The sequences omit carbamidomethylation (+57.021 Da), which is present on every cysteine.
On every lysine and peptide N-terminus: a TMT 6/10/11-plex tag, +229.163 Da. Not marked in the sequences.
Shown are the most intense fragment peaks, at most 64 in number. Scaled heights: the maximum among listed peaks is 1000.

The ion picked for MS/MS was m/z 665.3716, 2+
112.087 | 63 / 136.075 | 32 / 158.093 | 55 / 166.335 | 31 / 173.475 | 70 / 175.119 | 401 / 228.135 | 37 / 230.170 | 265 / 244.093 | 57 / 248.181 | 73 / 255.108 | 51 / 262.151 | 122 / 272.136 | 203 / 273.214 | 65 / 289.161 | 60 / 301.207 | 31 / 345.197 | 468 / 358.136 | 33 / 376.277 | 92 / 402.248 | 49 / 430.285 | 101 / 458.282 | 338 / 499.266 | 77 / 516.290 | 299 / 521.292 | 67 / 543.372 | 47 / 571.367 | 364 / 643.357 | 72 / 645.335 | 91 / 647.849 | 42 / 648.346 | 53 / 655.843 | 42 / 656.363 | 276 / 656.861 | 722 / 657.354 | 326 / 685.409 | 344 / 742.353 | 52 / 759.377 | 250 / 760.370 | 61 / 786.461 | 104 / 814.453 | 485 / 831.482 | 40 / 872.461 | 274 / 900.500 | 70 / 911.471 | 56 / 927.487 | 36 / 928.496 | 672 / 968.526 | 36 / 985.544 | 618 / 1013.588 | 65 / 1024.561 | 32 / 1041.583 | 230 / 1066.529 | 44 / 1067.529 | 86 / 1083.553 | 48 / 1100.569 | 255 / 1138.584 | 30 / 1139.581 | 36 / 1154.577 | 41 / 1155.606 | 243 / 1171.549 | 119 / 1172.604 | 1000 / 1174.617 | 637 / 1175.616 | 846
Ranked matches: {"DLLNENINR": 0.99}
PTMs: only the fixed ones | Molecular formula: C53[13C]4H97N16[15N]O19 | Explained intensity: 61% | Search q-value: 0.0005 | Neutral mass: 1328.729 Da | Order not shown by the fragments: none
Interpreted peaks: 656.861 = precursor-NH3 2+; 928.496 = b6; 985.544 = y8; 814.453 = b5; 345.197 = b1; 175.119 = y1; 571.367 = b3; 685.409 = b4; 458.282 = b2; 516.290 = y4; 656.363 = precursor-H2O 2+; 872.461 = y7; 230.170 = intact tag; 759.377 = y6; 1041.583 = b7; 272.136 = y2-NH3; 786.461 = a5; 430.285 = a2; 645.335 = y5; 499.266 = y4-NH3; 900.500 = a6; 1013.588 = a7; 112.087 = immonium R-NH3; 289.161 = y2; 244.093 = internal NE; 911.471 = b6-NH3; 158.093 = y1-NH3; 742.353 = y6-NH3; 402.248 = y3; 543.372 = a3; 228.135 = internal LN; 968.526 = y8-NH3; 358.136 = internal NEN; 1024.561 = b7-NH3

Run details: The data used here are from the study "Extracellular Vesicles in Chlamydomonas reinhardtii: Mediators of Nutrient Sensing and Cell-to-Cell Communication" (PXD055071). Material from Chlamydomonas reinhardtii was analysed. Recorded for this sample: material: extracellular vesicles from culture medium. The protease here was trypsin. Setup: Orbitrap Fusion, HCD.